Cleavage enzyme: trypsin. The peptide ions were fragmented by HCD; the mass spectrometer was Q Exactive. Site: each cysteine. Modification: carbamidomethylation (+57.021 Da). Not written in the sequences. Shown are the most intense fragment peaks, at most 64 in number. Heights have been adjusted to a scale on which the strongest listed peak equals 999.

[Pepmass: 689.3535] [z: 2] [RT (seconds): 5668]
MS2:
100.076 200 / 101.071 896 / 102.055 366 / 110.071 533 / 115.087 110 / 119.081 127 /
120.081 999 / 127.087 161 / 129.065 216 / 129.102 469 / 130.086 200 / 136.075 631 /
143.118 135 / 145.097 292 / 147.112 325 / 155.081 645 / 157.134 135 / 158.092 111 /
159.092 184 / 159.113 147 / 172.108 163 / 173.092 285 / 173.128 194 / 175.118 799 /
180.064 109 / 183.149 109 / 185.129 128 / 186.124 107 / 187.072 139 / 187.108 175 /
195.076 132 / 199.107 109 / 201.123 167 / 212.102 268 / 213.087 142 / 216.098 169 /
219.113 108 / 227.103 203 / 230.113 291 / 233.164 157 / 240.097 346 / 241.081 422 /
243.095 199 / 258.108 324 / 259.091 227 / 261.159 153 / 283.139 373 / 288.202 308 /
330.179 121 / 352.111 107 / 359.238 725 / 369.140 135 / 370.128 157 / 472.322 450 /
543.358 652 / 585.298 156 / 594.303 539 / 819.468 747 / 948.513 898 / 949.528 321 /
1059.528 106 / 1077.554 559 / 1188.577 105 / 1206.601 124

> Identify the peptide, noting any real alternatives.
ATQEEEFALALR (confidence 0.99)

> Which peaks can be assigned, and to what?
175.118 (y1) | 288.202 (y2) | 359.238 (y3) | 472.322 (y4) | 543.358 (y5) | 819.468 (y7) | 948.513 (y8) | 1077.554 (y9) | 173.092 (b2) | 158.092 (y1-NH3) | 1188.577 (y10-NH3) | 594.303 (y10-H2O(2+)) | 155.081 (b2-H2O) | 283.139 (b3-H2O) | 145.097 (a2) | 157.134 (internal AL-CO) | 185.129 (internal AL) | 212.102 (internal TQ-H2O) | 219.113 (internal FA) | 230.113 (internal TQ) | 240.097 (internal QE-H2O) | 241.081 (internal EE-H2O) | 258.108 (internal QE) | 259.091 (internal EE) | 101.071 (immonium Q) | 102.055 (immonium E) | 120.081 (immonium F)

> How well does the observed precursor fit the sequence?
The computed m/z is 689.3541; the error is therefore -0.8 ppm.

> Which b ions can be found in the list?
b2.

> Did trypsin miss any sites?
Zero missed sites.